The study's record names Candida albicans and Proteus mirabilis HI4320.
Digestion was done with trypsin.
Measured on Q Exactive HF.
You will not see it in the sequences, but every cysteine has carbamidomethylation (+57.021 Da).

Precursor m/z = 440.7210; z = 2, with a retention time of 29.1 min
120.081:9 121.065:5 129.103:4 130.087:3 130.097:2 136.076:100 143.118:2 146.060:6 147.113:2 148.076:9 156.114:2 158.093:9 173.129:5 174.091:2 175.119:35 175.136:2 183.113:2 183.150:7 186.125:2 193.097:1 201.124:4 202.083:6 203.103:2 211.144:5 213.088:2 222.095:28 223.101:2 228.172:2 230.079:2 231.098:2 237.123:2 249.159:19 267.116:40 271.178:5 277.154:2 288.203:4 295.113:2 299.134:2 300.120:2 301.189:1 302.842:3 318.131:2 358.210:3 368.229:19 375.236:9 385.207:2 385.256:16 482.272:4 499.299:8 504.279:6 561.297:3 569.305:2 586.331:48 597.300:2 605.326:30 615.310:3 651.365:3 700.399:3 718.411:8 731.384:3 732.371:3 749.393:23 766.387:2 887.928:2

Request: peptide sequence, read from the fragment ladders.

The precursor ion at m/z 440.7210 carries charge 2+, so its neutral mass is 879.427 Da.

y fragments, read from the C-terminus, starting with one water and one proton (19.018):
y1 175.119: +156.101 = R
y2 288.203: +113.084 = L/I
y3 385.256: +97.053 = P
y4 499.299: +114.043 = N
y5 586.331: +87.032 = S
y6 749.393: +163.062 = Y
MH+ minus the last y ion: 131.04 = M

For the matched peptide, MYSNPLR, the calculated mass is 879.427 Da. Note that the steps do not separate L from I.

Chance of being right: 99%
Identified fragments: 136.076 = immonium Y, 158.093 = y1-NH3+, 175.119 = y1+, 183.150 = internal PL-CO, 202.083 = internal SN, 211.144 = internal PL, 267.116 = a2+, 271.178 = y2-NH3+, 288.203 = y2+, 295.113 = b2+, 299.134 = internal SNP, 368.229 = y3-NH3+, 385.256 = y3+, 482.272 = y4-NH3+, 499.299 = y4+, 569.305 = y5-NH3+, 586.331 = y5+, 731.384 = y6-H2O+, 732.371 = y6-NH3+, 749.393 = y6+
Probably mixed in: YLTESIR [z=2] - 277.154 = b2+, 375.236 = y3+, 504.279 = y4+, 605.326 = y5+, 718.411 = y6+